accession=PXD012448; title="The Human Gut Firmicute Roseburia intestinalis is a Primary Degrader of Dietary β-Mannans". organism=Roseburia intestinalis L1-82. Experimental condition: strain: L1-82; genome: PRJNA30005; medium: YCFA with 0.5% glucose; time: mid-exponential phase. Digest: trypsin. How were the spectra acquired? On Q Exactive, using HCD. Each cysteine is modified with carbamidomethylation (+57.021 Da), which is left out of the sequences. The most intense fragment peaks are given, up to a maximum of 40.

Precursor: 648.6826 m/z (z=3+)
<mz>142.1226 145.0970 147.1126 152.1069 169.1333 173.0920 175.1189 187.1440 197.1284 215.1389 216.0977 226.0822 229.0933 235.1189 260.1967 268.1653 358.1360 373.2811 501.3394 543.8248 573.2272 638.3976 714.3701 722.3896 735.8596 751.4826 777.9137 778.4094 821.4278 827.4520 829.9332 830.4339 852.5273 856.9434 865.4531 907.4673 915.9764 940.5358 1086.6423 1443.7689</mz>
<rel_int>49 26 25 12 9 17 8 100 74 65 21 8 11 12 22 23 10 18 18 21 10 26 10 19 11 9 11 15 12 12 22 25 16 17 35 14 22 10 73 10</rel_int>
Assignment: ITASQNNEPHTLHQLLK
ID confidence: confident
Lower-ranked matches: none
Molecular formula: C84H138N26O27 | Calculated mass: 1943.0225 Da | Precursor mass error: +1.8 ppm | Share of listed intensity explained: 83% | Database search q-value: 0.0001 | Taxon: Roseburia intestinalis | Observed mass: 1943.026 Da
Assignments: {"y1": 147.1126, "y2": 260.1967, "y3": 373.2811, "y3++": 187.1440, "y4": 501.3394, "y5": 638.3976, "y6": 751.4826, "y7": 852.5273, "y9": 1086.6423, "y9++": 543.8248, "y12": 1443.7689, "y12++": 722.3896, "y14++": 829.9332, "y15++": 865.4531, "y16++": 915.9764, "b2": 215.1389, "y14-NH3++": 821.4278, "y15-NH3++": 856.9434, "y16-NH3++": 907.4673, "b2-H2O": 197.1284, "b3-H2O": 268.1653, "TA-CO internal": 145.0970, "TA internal": 173.0920, "SQ internal": 216.0977, "NN internal": 229.0933, "PH internal": 235.1189, "NNE internal": 358.1360, "PHTLHQ internal": 714.3701, "y14++ isotope": 830.4339}